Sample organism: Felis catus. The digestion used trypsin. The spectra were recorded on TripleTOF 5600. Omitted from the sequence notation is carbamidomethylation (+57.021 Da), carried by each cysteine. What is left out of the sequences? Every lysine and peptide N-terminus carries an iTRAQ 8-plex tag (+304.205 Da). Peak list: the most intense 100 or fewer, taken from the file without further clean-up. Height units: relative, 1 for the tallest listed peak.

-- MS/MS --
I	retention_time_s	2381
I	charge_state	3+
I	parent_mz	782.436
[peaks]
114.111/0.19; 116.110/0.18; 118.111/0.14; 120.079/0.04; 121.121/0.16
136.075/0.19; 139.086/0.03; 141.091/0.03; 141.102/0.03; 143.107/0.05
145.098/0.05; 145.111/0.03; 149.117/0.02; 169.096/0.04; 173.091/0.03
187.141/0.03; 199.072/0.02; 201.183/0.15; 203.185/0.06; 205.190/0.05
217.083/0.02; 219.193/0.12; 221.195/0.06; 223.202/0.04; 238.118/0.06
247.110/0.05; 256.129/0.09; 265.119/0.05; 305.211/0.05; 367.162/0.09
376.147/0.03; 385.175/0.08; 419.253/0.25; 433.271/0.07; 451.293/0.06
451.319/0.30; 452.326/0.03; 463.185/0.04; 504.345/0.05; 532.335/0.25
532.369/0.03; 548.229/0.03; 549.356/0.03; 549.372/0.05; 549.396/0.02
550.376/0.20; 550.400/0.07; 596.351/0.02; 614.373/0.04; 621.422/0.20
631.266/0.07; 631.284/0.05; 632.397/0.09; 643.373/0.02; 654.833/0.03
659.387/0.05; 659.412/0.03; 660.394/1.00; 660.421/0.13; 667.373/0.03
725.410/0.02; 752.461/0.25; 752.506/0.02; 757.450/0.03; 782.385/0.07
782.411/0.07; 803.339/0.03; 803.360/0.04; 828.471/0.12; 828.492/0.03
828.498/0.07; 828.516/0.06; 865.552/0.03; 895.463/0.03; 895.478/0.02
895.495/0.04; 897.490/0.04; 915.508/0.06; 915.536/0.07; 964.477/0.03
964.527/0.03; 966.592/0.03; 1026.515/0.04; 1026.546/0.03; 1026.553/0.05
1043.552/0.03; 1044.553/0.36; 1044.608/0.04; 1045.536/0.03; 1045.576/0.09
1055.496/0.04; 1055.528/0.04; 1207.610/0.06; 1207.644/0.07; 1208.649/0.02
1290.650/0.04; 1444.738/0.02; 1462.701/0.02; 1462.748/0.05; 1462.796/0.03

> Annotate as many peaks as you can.
451.319 = y1, 550.376 = y2, 621.422 = y3, 752.461 = y4, 865.552 = y5, 433.271 = y5^2+, 966.592 = y6, 419.253 = b1, 532.335 = b2, 660.394 = b3, 757.450 = b4, 828.492 = b5, 915.508 = b6, 1044.553 = b7, 1207.610 = b8, 643.373 = b3-NH3, 897.490 = b6-H2O, 1026.553 = b7-H2O, 1290.650 = b9-H2O, 1462.748 = b11-H2O, 504.345 = a2, 632.397 = a3, 141.102 = int PA-CO, 145.098 = int TA-CO, 169.096 = int PA, 173.091 = int TA, 199.072 = int SE-H2O, 217.083 = int SE, 238.118 = int PAS-H2O, 256.129 = int PAS, 265.119 = int YT, 548.229 = int PASEY, 136.075 = imm Y, 305.211 = cleaved tag, 114.111 = reporter ion, 116.110 = reporter ion, 118.111 = reporter ion, 121.121 = reporter ion, 452.326 = y1 isotope

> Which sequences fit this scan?
NLQPASEYTATLMAVK
Assignment confidence: very high, 99%
Close rivals: -